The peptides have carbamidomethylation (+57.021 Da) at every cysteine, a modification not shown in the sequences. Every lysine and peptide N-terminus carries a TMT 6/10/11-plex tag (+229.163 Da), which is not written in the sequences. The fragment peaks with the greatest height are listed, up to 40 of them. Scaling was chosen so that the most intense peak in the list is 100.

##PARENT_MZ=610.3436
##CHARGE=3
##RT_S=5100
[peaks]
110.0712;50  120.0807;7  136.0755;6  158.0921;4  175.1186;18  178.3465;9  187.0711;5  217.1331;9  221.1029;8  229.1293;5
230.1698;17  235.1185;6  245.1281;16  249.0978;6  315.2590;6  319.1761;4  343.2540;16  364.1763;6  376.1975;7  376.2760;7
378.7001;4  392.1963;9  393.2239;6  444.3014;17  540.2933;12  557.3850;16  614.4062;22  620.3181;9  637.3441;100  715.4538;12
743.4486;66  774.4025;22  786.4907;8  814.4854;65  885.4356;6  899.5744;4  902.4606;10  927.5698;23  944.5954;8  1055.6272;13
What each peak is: 110.0712 is imm H, 120.0807 is imm F, 158.0921 is y1-NH3, 175.1186 is y1, 187.0711 is int. GE, 217.1331 is int. PF-CO, 229.1293 is y2-NH3, 230.1698 is intact tag, 235.1185 is int. HP, 245.1281 is int. PF, 315.2590 is a1, 319.1761 is y5++, 343.2540 is b1, 376.1975 is y3-NH3, 392.1963 is int. PFF, 393.2239 is y3, 444.3014 is b2, 540.2933 is y4, 557.3850 is b3, 614.4062 is b4, 620.3181 is y5-NH3, 637.3441 is y5, 715.4538 is a5, 743.4486 is b5, 774.4025 is y6, 786.4907 is a6, 814.4854 is b6, 885.4356 is y7-NH3, 899.5744 is a7, 902.4606 is y7, 927.5698 is b7, 1055.6272 is b8
Candidate peptides:
1. LTLGEALQHPFFAR [high]
Modified residues: only the fixed ones
Formula: C83[13C]4H134N21[15N]O21
Explained intensity: 92%
Backbone bonds with an ion: 12 of 13
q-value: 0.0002
Species: Homo sapiens

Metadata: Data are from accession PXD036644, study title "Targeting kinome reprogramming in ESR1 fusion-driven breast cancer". Species listed for the study: Homo sapiens and Mus musculus. The enzyme used for digestion was trypsin. Acquisition details: instrument LTQ Orbitrap, fragmentation HCD.